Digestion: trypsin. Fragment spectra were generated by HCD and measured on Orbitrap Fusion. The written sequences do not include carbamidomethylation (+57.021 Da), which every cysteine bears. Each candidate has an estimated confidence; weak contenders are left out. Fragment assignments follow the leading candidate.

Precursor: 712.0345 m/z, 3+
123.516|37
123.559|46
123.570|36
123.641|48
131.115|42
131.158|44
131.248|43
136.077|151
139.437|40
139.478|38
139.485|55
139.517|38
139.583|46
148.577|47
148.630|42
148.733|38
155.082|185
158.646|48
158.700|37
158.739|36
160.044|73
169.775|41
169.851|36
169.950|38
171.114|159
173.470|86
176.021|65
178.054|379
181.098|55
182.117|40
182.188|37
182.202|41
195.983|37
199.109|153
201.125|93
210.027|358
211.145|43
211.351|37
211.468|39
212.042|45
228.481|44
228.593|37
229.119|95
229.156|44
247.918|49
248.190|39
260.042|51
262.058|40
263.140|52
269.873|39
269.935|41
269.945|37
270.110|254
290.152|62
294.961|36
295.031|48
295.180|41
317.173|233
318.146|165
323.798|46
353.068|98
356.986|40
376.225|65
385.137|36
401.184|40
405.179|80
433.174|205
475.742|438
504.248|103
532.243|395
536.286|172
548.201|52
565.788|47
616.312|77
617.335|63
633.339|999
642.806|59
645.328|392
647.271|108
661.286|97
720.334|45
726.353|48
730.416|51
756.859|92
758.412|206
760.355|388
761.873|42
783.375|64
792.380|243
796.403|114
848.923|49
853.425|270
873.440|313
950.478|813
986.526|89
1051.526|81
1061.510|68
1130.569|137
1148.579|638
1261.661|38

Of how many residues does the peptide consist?
The peptide has 19 residues.

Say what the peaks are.
Y immonium = 136.077, internal PG = 155.082, internal PT-CO = 171.114, internal PT-H2O = 181.098, internal PT = 199.109, a2 = 201.125, internal IP = 211.145, b2 = 229.119, internal YV = 263.140, internal DPG = 270.110, y5++ = 317.173, internal PGY = 318.146, internal YVI = 376.225, internal DPGD = 385.137, internal PGDY = 433.174, y8++ = 475.742, internal PGDYV = 532.243, y4 = 536.286, y10-H2O++ = 565.788, y5-NH3 = 616.312, y5 = 633.339, internal PGDYVI = 645.328, b6 = 661.286, b7 = 760.355, y6 = 796.403, y7 = 853.425, b8 = 873.440, y8 = 950.478, b9 = 986.526, y9 = 1051.526, y10-H2O = 1130.569, y10 = 1148.579, y11 = 1261.661

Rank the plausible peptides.
1. IDPGDYVIIPTPGYPPYTR [99%]